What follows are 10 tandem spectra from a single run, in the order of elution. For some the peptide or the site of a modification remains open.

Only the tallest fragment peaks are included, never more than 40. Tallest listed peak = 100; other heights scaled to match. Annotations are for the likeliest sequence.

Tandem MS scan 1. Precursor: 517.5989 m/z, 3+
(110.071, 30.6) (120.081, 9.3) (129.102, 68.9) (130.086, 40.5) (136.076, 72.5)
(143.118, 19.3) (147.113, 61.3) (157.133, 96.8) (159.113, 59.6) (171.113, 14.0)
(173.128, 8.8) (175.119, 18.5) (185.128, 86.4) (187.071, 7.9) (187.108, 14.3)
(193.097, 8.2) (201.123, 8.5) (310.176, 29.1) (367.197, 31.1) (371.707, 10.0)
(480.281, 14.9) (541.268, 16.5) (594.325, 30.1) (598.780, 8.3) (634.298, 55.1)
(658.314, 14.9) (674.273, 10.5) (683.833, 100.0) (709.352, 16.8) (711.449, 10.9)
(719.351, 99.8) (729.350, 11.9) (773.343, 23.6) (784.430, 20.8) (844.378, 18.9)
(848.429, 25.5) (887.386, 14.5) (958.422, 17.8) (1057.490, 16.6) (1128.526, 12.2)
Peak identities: 147.11 y1 +K, 310.18 y2 +Y, 367.20 y3 +G, 480.28 y4 +L, 594.33 y5 +N, 709.35 y6 +N(deam), 541.27 y9^2 +RTD, 598.78 y10^2 +D, 634.30 y11^2 +A, 683.83 y12^2 +V, 719.35 y13^2 +A, 185.13 b2 +IA, 129.10 y1-18, 130.09 y1-17, 157.13 a2, 143.12 internal AV-28, 171.11 internal AV, 187.07 internal AD, 136.08 immonium Y
Interpretation: IAVADRTDN(deam)NLGYK (confidence 90%); else IAVADRTDNN(deam)LGYK (confidence 5%)
These differ only in where the modification sits.
Modifications: deamidation on N9
Error: +0.8 ppm
Backbone bonds with an ion: 11 of 13
Protein match: Major outer membrane protein OmpU (ompU, B6END2)

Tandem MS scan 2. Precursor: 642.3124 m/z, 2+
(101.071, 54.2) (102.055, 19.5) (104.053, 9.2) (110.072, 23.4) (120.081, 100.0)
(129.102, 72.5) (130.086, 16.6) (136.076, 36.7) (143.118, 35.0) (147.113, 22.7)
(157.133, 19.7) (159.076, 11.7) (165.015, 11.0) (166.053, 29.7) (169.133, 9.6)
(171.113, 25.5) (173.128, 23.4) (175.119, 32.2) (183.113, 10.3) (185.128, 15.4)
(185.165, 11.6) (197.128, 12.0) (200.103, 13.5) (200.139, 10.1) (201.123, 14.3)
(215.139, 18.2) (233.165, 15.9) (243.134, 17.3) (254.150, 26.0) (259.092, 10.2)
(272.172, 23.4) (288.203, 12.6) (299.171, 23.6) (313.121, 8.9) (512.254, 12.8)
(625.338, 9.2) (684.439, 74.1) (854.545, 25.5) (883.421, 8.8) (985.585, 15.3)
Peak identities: 166.05 y1 +M(ox), 313.12 y2 +F, 512.25 y4 +KA, 625.34 y5 +L, 883.42 y7 +EQ(deam), 159.08 b2 +AS, 254.15 b3-18, 102.06 immonium E, 104.05 immonium M, 120.08 immonium F
Interpretation: ASIEEQ(deam)LKAFM(ox) (confidence 80%)

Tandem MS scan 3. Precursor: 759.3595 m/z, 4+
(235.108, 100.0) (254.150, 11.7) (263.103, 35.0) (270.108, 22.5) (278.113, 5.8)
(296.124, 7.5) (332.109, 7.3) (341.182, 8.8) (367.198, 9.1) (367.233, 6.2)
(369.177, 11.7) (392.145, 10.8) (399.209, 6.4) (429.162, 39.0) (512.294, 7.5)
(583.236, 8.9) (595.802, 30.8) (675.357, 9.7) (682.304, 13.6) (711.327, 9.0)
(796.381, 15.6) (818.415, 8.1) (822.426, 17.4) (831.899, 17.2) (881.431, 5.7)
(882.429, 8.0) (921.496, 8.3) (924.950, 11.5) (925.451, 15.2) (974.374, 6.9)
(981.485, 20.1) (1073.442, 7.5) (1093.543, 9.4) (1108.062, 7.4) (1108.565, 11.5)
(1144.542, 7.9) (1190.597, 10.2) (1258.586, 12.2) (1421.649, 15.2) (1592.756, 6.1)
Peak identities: 367.20 y3 +GYK, 818.42 y6 +K(cam)EH, 981.49 y7 +Y, 1144.54 y8 +Y, 1258.59 y9 +N, 1421.65 y10 +Y, 711.33 y10^2, 796.38 y12^2 +GI, 831.90 y13^2 +A, 881.43 y14^2 +V, 924.95 y15^2 +S, 1108.06 y19^2, 263.10 b2 +DF, 392.15 b3 +E, 974.37 b9, 1073.44 b10 +V, 235.11 a2, 254.15 internal PGV, 270.11 internal DPG, 278.11 internal YN, 332.11 internal SED, 367.23 internal PGVI, 369.18 internal DPGV, 429.16 internal PSED, 583.24 internal PSEDPG, 925.45 y15^2 13C, 1108.57 y19^2 13C
Interpretation: DFEPSEDPGVISVAGIYNYYK(cam)EHGYK (confidence 40%); else DFEPSEDPGVISVAGIYNYYKEH(cam)GYK (confidence 30%); else DFEPSEDPGVISVAGIYNYYKE(cam)HGYK (confidence 5%)
These differ only in where the modification sits.

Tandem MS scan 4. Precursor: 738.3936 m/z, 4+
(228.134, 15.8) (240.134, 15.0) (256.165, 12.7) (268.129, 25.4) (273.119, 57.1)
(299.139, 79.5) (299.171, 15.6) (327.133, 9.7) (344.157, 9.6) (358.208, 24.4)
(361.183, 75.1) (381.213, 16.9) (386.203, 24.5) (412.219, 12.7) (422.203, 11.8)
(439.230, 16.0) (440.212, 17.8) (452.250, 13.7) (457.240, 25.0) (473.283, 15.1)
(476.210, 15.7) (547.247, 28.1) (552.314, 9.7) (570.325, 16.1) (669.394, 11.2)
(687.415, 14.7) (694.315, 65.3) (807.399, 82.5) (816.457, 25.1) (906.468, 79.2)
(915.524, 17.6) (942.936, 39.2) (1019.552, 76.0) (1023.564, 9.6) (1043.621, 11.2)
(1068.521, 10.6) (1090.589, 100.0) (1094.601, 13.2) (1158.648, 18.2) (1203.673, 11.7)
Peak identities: nothing assigned
Interpretation: none found

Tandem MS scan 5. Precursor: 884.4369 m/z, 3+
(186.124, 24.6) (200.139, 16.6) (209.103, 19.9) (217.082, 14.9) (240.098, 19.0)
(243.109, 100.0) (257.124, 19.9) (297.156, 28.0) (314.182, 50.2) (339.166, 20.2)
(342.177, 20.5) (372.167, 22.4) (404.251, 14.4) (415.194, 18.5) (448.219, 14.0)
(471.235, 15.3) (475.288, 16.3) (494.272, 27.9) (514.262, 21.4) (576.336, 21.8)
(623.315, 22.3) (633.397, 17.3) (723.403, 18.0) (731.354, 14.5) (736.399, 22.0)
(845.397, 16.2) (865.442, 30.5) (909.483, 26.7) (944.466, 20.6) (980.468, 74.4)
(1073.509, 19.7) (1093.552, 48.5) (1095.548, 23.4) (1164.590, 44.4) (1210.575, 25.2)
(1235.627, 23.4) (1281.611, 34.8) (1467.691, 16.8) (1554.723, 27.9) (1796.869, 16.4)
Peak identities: 404.25 y3 +KEK, 475.29 y4 +A, 576.34 y5 +T, 723.40 y6 +F, 909.48 y7 +W, 1095.55 y9 +AD, 1210.58 y10 +D, 1281.61 y11 +A, 1467.69 y12 +W, 1554.72 y13 +S, 243.11 b3 +AGN, 342.18 b4 +V, 314.18 a4, 415.19 internal SAQQ
Interpretation: AGNVSAQQVIQSWADADWFTAKEK as its M+1 isotope (confidence 98%)
Modifications: none
Backbone bonds with an ion: 12 of 23
Protein match: Aconitate hydratase B (acnB, B6EL27)

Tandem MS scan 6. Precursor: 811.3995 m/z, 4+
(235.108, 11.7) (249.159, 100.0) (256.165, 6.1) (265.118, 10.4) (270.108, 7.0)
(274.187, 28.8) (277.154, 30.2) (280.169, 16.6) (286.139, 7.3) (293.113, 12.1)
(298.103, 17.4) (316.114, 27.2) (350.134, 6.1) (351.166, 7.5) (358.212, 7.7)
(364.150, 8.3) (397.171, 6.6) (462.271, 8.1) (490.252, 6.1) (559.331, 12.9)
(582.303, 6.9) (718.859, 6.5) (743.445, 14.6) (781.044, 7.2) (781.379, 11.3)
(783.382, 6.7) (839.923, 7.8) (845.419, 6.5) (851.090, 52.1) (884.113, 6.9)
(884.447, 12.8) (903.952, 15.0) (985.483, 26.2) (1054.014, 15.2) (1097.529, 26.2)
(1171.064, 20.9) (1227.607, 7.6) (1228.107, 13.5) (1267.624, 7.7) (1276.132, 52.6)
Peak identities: 274.19 y2 +VR, 559.33 y4 +RE, 280.17 y4^2, 490.25 y8^2, 718.86 y12^2, 783.38 y13^2 +E, 839.92 y14^2 +I, 903.95 y15^2 +Q, 985.48 y16^2 +Y, 1054.01 y17^2 +H, 1097.53 y18^2 +S, 1171.06 y19^2 +F, 781.04 y19^3, 1227.61 y20^2 +L, 1276.13 y21^2 +P, 851.09 y21^3, 884.11 y22^3 +V, 277.15 b2 +LY, 1267.62 y21-17^2, 249.16 a2, 235.11 internal FS, 265.12 internal YE-28, 286.14 internal GEV, 293.11 internal YE, 298.10 internal EGE-18, 316.11 internal EGE, 350.13 internal YEG, 358.21 internal PLF, 582.30 internal PLFSH, 781.38 y19^3 13C, 884.45 y22^3 13C, 1228.11 y20^2 13C
Interpretation: LYEGEVPLFSHYQIESQIESAFDREVR as its M+1 isotope (confidence 99%)
Modifications: none
Backbone bonds with an ion: 15 of 26
Protein match: Ribonuclease E (rne, B6EIZ2)

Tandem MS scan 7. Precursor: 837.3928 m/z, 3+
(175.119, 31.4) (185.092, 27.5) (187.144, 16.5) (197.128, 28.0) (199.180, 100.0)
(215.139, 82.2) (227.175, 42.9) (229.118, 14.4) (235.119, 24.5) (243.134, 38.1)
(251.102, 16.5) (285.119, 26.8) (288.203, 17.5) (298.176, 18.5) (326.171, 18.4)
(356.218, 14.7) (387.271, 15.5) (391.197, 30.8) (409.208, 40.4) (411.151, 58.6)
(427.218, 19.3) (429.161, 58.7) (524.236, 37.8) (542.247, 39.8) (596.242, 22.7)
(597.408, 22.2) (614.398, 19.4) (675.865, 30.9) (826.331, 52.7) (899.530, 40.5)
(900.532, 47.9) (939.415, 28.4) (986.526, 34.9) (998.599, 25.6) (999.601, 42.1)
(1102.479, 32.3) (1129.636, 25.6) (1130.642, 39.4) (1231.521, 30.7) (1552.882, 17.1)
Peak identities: 285.12 y2 +HE, 596.24 y5 +SSH, 826.33 y7 +TE, 939.42 y8 +I, 1102.48 y9 +Y, 1231.52 y10 +E, 243.13 b2 +EL, 326.17 b3-18, 427.22 b4-18, 215.14 a2
Interpretation: ELTTLLDYTDIEYITESSHHE as its M+1 isotope (confidence 90%)
Modifications: none
Backbone bonds with an ion: 7 of 20
Protein match: Octanoyltransferase (lipB, B6EIF4)

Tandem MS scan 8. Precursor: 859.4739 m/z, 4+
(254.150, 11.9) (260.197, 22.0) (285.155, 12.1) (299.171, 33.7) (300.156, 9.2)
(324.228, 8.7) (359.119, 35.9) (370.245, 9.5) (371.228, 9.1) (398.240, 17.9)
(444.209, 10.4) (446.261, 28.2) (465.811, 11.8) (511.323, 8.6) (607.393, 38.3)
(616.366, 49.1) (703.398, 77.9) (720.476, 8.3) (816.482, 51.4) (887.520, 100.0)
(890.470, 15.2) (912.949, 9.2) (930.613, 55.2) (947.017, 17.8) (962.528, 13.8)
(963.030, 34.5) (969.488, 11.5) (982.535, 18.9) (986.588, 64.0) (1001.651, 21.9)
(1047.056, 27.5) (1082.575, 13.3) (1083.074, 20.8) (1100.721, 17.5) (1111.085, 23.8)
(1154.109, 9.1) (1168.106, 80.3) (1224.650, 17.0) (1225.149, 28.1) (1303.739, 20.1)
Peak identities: 260.20 y2 +LK, 446.26 y4 +GE, 616.37 y6 +GL, 703.40 y7 +S, 816.48 y8 +I, 887.52 y9 +A, 986.59 y10 +V, 299.17 b3 +IGQ, 398.24 b4 +V, 511.32 b5 +L, 890.47 b16^2, 947.02 b17^2 +L, 982.54 b18^2 +A, 1047.06 b19^2 +E, 1082.58 b20^2 +A, 1111.09 b21^2 +G, 1168.11 b22^2 +N, 1224.65 b23^2 +I, 371.23 y3-18, 370.25 a4, 285.16 internal GQV, 300.16 internal GLE, 1083.07 b20^2 13C, 1225.15 b23^2 13C
Interpretation: IGQVLGYLGLERHDVELAEAGNIVAISGLGELK as its M+1 isotope (confidence 99%)
Modifications: none
Backbone bonds with an ion: 17 of 32
Protein match: Large ribosomal subunit assembly factor BipA (bipA, B6EGQ8)

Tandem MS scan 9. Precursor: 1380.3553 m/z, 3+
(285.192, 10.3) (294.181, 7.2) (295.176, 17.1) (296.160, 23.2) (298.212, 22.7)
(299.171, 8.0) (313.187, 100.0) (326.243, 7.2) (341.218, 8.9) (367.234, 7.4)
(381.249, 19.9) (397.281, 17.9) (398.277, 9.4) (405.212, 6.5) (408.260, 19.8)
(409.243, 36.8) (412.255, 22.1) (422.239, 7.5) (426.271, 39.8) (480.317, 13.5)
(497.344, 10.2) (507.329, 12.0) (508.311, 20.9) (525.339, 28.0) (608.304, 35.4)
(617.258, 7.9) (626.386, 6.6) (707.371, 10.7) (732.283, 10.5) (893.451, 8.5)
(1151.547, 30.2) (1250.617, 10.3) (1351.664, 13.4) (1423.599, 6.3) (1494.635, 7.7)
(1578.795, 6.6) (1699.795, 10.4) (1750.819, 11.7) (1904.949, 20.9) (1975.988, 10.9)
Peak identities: 294.18 y2 +FK, 422.24 y3 +Q, 608.30 y5 +GE, 707.37 y6 +V, 893.45 y7 +W, 1151.55 y10 +GSN, 1250.62 y11 +V, 1351.66 y12 +T, 1578.80 y14 +NL, 1904.95 y18, 1975.99 y19 +A, 1699.80 y31^2, 313.19 b3 +QAL, 426.27 b4 +L, 525.34 b5 +V, 405.21 y3-17, 295.18 b3-18, 296.16 b3-17, 408.26 b4-18, 409.24 b4-17, 507.33 b5-18, 508.31 b5-17, 285.19 a3, 398.28 a4, 497.34 a5, 298.21 internal ALL, 299.17 internal ANL, 326.24 internal LLV, 397.28 internal ALLV, 617.26 internal PEFQD, 732.28 internal PEFQDD
Interpretation: QALLVITPEFQDDIGYDKDAPGTANLTVGSNWVGEQFK as its M+2 isotope (confidence 90%)
Modifications: none
Backbone bonds with an ion: 15 of 37
Protein match: Zinc carboxypeptidase (VSAL_II0079, B6EQ65)

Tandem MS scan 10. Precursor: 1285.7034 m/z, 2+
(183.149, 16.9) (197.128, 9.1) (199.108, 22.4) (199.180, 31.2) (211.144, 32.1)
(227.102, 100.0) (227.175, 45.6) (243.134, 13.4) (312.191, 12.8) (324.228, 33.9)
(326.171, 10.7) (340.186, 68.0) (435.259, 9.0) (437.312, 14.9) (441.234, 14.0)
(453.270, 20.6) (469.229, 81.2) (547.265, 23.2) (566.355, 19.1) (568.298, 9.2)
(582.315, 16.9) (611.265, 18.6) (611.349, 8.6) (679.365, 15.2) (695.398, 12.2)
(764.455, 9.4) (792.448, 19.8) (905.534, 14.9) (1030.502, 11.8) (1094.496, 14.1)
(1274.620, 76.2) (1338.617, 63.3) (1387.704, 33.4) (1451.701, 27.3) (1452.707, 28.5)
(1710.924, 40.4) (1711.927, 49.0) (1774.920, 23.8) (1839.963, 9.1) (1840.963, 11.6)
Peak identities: 611.27 y5, 1094.50 y10, 1338.62 y12 +PF, 1451.70 y13 +L, 1774.92 y16 +PLI, 227.18 b2 +LI, 547.27 y5-64, 1030.50 y10-64, 1274.62 y12-64, 1387.70 y13-64, 1710.92 y16-64, 1839.96 y17-64, 199.18 a2, 324.23 internal PLI, 326.17 internal VPE, 340.19 internal PEI, 437.31 internal PLIL, 453.27 internal IEPL, 469.23 internal PEIE, 679.37 internal PEIEPL, 1452.71 y13 13C, 1711.93 y16-64 13C, 1840.96 y17-64 13C
Interpretation: LIVPEIEPLILPFPISADMSAM(ox)R as its M+2 isotope (confidence 45%); else LIVPEIEPLILPFPISADM(ox)SAMR as its M+2 isotope (confidence 45%)
These differ only in where the modification sits.
Protein match: Phenylalanine--tRNA ligase beta subunit (pheT, B6EN07)

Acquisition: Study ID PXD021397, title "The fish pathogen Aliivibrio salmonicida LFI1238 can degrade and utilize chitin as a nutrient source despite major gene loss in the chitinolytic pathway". In terms of species, the sample is from Aliivibrio salmonicida LFI1238. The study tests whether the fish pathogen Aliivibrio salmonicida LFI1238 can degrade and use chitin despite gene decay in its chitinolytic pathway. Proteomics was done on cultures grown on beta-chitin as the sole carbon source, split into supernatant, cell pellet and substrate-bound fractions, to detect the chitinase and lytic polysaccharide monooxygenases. The peptides come from proteins digested with trypsin. Spectra from Q Exactive, fragmentation method HCD.